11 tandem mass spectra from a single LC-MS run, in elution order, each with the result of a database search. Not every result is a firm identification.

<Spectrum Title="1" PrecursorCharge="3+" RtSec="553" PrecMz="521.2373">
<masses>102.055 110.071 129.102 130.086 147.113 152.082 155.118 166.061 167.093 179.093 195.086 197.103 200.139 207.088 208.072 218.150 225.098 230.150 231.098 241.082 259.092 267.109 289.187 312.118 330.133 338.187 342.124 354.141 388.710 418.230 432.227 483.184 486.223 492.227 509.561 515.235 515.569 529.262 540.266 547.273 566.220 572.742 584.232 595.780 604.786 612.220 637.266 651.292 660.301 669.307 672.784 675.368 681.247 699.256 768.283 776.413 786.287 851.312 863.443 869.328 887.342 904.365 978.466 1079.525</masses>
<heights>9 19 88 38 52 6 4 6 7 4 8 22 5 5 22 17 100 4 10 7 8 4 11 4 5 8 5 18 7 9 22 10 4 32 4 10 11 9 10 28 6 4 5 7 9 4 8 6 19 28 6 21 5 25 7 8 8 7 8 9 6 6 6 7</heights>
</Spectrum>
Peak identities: y1 +K 147.113, y2 +A 218.150, y3 +A 289.187, y4 +E 418.230, y5 +E 547.273, y6 +K 675.368, y6++ 338.187, y7 +T 776.413, y7++ 388.710, y8 +S 863.443, y8++ 432.227, y9 +D 978.466, y10 +T 1079.525, y10++ 540.266, y11++ +E 604.786, y12++ +E 669.307, y13+++ +H 492.227, b2 +SH 225.098, b3 +E 354.141, b4 +E 483.184, b5 +T 584.232, b6 +D 699.256, b7 +S 786.287, b8 +T 887.342, b10++ +KE 572.742, b11++ +E 637.266, b12++ +A 672.784, y1-H2O 129.102, y1-NH3 130.086, y2-H2O 200.139, y5-H2O 529.262, y11-H2O++ 595.780, y12-H2O++ 660.301, b2-H2O 207.088, b5-H2O 566.220, b6-H2O 681.247, b7-H2O 768.283, b8-H2O 869.328, a2 197.103, prec-H2O+++ 515.235, internal TK 230.150, internal ET 231.098, internal EE-H2O 241.082, internal EE 259.092, internal HE 267.109, internal EEA-H2O 312.118, internal EEA 330.133, immonium E 102.055, immonium H 110.071, prec-H2O+++ M+1 515.569
What it could be:
* SHEETDSTKEEAAK (confidence 0.99)
Modified residues: none
Monoisotopic mass: 1560.6904 Da
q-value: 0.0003
Protein match: Secretogranin-3 (SCG3, Q8WXD2)
Taxon: Homo sapiens

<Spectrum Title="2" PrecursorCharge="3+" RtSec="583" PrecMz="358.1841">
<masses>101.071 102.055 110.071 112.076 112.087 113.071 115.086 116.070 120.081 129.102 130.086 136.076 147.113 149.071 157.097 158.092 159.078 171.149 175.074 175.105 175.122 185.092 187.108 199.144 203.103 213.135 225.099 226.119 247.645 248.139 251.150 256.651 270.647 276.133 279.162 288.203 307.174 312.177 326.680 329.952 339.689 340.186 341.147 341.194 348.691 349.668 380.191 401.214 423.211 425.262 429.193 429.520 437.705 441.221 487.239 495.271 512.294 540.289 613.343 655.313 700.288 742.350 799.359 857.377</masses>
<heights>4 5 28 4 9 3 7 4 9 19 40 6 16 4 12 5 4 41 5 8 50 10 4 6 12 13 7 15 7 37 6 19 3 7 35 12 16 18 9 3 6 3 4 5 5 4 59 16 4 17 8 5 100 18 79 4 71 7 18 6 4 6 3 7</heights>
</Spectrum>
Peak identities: y1 +R 175.122, y3 +PE 401.214, y4++ +R 279.162, y6++ +SD 380.191, y7++ +D 437.705, y8++ +V 487.239, b2 +VV 199.144, y1-NH3 158.092, y4-NH3 540.289, y4-NH3++ 270.647, y6-NH3 742.350, y7-NH3 857.377, y7-NH3++ 429.193, a2 171.149, immonium E 102.055, immonium R-NH3 112.087
What it could be:
* VVDSDRPER (confidence 0.95)
Modified residues: none
Monoisotopic mass: 1071.5309 Da
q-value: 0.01
Protein match: Cadherin-13 (CDH13, P55290)
Taxon: Homo sapiens

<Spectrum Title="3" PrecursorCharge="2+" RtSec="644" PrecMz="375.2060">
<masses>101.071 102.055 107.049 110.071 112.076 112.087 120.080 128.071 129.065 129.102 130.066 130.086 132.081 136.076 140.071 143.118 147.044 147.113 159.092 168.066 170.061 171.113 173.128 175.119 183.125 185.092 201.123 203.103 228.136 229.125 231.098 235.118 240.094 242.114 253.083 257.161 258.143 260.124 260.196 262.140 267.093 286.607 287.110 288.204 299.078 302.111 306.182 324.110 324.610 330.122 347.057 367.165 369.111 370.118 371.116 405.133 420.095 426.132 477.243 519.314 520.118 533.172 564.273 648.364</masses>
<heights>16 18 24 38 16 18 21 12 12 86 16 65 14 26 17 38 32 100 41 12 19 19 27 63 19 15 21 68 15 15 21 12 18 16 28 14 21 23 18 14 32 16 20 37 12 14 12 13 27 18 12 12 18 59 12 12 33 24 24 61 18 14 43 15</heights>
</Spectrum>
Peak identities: y1 +K 147.113, y2 +I 260.196, y5 +TSA 519.314, b2 +TE 231.098, y1-H2O 129.102, y1-NH3 130.086, y4-NH3++ 201.123, a2 203.103, internal TSA-H2O 242.114, internal TSA 260.124, immonium E 102.055
What it could be:
* TETSAIK (confidence 0.50)

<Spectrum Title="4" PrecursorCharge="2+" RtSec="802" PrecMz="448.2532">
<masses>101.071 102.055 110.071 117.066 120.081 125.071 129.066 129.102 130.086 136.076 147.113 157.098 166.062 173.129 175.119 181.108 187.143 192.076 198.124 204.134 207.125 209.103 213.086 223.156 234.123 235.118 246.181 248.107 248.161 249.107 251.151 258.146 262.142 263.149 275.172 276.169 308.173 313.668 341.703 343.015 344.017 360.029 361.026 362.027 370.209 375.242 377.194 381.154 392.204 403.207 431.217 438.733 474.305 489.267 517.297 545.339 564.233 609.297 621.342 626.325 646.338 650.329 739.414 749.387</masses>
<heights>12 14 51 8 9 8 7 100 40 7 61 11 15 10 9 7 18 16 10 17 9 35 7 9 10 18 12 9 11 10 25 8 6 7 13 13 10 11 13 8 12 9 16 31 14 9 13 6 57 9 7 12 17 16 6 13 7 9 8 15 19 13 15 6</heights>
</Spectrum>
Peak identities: y1 +K 147.113, y2 +V 246.181, y4 +NE 489.267, y5 +H 626.325, y5++ 313.668, y6 +L 739.414, y6++ 370.209, b2 +GV 157.098, b6 650.329, b7 +V 749.387, y1-NH3 130.086, y5-NH3 609.297, a2 129.102, internal HNE 381.154, immonium E 102.055, immonium H 110.071
What it could be:
* GVLHNEVK (confidence 0.75)

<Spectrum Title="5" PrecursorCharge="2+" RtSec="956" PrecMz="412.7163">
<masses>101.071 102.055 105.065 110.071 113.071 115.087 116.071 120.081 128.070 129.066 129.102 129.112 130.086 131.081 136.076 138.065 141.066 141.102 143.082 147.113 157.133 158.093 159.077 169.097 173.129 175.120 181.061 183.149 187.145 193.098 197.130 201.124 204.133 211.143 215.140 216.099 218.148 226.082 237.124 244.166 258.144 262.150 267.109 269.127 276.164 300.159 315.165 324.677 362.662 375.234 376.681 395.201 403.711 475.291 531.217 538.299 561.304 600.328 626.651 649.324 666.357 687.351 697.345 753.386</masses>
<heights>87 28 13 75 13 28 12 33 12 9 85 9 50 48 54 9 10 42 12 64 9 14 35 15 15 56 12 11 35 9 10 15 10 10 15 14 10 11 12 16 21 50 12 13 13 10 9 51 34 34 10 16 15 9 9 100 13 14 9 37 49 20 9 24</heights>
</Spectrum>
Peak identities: y1 +R 175.120, y2 +S 262.150, y3 +L 375.234, y4 +Y 538.299, y5 +Q 666.357, y6 +S 753.386, b2 +AS 159.077, y1-NH3 158.093, y5-NH3 649.324, y5-H2O++ 324.677, b2-H2O 141.066, b3-H2O 269.127, a2 131.081, prec-H2O++ 403.711, immonium Q 101.071, immonium R 129.112, immonium Y 136.076
What it could be:
* ASQYLSR (confidence 0.95)
Modified residues: none
Monoisotopic mass: 823.4188 Da
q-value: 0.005
Protein match: Ankyrin repeat domain-containing protein SOWAHC (SOWAHC, Q53LP3)
Taxon: Homo sapiens

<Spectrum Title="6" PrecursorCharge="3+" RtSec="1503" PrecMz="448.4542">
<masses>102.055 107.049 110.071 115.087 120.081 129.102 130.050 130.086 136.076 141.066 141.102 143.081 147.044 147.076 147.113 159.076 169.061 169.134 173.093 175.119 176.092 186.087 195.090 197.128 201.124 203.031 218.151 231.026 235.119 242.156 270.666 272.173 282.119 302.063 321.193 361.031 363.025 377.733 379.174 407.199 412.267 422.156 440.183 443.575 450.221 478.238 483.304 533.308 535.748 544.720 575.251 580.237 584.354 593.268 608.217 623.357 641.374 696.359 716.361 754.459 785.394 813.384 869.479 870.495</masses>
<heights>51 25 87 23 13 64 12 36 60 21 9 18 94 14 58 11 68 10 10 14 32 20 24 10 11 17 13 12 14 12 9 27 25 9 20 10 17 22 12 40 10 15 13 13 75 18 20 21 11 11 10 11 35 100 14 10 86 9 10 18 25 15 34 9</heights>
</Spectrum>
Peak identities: no assignments
What it could be: unknown

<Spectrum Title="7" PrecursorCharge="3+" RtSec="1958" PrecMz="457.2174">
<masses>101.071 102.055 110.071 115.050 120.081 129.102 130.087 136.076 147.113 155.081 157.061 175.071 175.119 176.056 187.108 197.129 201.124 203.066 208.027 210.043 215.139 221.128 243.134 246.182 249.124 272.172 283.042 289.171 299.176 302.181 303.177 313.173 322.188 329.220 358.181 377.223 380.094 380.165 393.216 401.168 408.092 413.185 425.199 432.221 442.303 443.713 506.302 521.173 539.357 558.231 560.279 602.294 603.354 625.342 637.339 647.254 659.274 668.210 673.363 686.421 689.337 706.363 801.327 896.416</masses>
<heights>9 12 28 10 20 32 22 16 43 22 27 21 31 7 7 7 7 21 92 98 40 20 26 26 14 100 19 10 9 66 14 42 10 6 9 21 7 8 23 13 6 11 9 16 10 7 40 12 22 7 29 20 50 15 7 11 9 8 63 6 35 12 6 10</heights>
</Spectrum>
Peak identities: y1 +R 175.119, y2 +P 272.172, y5 +LHD 637.339, b2 +SD 203.066, a2 175.071, immonium Q 101.071, immonium H 110.071
What it could be:
* SDSDQSLLHDPR (confidence 0.90)
Modified residues: none
Monoisotopic mass: 1368.6270 Da
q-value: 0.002
Protein match: Semaphorin-3G (SEMA3G, Q9NS98)
Taxon: Homo sapiens

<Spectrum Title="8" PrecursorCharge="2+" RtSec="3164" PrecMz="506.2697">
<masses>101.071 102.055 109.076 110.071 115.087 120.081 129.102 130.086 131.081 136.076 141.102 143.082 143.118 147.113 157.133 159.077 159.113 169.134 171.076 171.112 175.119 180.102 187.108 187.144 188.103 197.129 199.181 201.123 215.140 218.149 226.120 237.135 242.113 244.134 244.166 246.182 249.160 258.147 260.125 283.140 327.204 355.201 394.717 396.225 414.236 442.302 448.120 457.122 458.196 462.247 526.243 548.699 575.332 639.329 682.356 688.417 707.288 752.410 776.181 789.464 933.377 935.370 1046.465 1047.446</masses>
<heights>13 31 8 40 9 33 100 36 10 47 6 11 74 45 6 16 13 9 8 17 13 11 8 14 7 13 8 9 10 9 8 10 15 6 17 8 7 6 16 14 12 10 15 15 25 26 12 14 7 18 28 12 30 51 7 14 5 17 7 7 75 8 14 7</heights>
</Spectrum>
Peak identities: y1 +R 175.119, y4 +FM(ox)G 526.243, y5 +L 639.329, y6 +I 752.410, b2 +TG 159.077, b3 +T 260.125, y4-CH4SO 462.247, y5-CH4SO 575.332, y6-CH4SO 688.417, y7-CH4SO 789.464, b3-H2O 242.113, b4-H2O 355.201, a2 131.081, immonium F 120.081
What it could be:
* TGTILFM(ox)GR (confidence 0.85)
Modified residues: oxidation on M7
Monoisotopic mass: 1010.5219 Da
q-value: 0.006
Protein match: Neuroserpin (SERPINI1, Q99574)
Taxon: Homo sapiens

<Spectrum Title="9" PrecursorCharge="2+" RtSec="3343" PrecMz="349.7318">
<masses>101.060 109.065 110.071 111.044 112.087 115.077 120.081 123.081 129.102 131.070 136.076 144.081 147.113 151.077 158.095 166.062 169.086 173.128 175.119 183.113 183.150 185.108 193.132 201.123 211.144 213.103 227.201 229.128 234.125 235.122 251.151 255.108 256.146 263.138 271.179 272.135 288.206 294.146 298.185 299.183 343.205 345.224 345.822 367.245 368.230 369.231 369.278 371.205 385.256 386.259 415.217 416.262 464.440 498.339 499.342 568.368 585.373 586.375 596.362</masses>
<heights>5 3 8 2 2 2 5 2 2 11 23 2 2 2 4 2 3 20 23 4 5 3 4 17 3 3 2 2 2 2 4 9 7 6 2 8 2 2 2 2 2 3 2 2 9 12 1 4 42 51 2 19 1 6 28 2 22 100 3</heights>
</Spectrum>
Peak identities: no assignments
What it could be: unknown

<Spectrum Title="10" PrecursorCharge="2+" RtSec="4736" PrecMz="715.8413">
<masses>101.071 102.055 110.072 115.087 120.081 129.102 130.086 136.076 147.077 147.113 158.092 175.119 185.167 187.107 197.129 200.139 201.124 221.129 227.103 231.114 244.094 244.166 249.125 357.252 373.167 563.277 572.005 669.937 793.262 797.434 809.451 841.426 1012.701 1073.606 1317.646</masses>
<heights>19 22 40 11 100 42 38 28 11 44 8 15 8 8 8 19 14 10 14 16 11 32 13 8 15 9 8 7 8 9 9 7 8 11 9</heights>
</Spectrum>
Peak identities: no assignments
What it could be: unassigned

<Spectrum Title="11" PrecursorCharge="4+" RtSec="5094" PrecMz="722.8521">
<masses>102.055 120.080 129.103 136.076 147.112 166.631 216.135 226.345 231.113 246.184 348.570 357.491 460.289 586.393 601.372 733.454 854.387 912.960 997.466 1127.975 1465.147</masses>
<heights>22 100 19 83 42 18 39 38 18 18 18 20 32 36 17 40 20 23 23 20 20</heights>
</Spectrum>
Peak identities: no assignments
What it could be: unknown

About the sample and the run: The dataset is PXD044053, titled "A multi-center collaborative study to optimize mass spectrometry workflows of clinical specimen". The sample originates from Homo sapiens. The protease used was trypsin. Fragmentation type: HCD.